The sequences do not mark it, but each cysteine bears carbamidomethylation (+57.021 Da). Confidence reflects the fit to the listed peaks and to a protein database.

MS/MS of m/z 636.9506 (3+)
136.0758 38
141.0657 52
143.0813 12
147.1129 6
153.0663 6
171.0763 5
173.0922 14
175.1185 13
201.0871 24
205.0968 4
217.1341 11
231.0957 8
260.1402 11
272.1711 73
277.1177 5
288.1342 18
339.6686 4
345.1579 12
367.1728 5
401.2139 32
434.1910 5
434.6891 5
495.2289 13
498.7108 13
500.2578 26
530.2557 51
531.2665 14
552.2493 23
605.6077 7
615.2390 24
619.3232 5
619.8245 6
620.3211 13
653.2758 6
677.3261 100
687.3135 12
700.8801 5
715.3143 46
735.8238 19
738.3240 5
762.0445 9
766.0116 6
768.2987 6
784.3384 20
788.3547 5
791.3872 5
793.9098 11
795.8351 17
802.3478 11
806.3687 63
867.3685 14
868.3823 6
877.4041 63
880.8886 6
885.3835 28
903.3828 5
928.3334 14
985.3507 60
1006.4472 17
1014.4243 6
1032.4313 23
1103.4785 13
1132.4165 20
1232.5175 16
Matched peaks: 175.1185 -> y1+; 272.1711 -> y2+; 401.2139 -> y3+; 530.2557 -> y4+; 677.3261 -> y5+; 806.3687 -> y6+; 877.4041 -> y7+; 1006.4472 -> y8+; 143.0813 -> b1+; 367.1728 -> b3+; 495.2289 -> b4+; 552.2493 -> b5+; 715.3143 -> b6+; 802.3478 -> b7+; 1032.4313 -> b9+; 1103.4785 -> b10+; 1232.5175 -> b11+; 788.3547 -> y6-H2O+; 784.3384 -> b7-H2O+; 885.3835 -> b8-H2O+; 1014.4243 -> b9-H2O+; 173.0922 -> EA-CO internal; 201.0871 -> EA internal; 231.0957 -> TE internal; 277.1177 -> EF internal; 136.0758 -> imm. Y
ID: [+43.0058]-VSHQGYSTEAEFEEPR
Reliability: high, 99%
Mods: carbamylation on the N-terminus
Formula: C81H117N23O31
Monoisotopic mass: 1907.8286 Da
Precursor mass error: +0.7 ppm
Cleavages seen: 14 of 15
Source protein: Alpha-2-macroglobulin receptor-associated protein (LRPAP1, P30533)
Taxon: Homo sapiens
Measured neutral mass: 1907.830 Da
Stretches of unproven order: S2-H3

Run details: The sample was taken from Homo sapiens. Experimental condition: strain: U2OS; extract: His10-SUMO-2 conjugate purification (denaturing). Peptides were produced with trypsin as the protease. Fragmentation mode: HCD.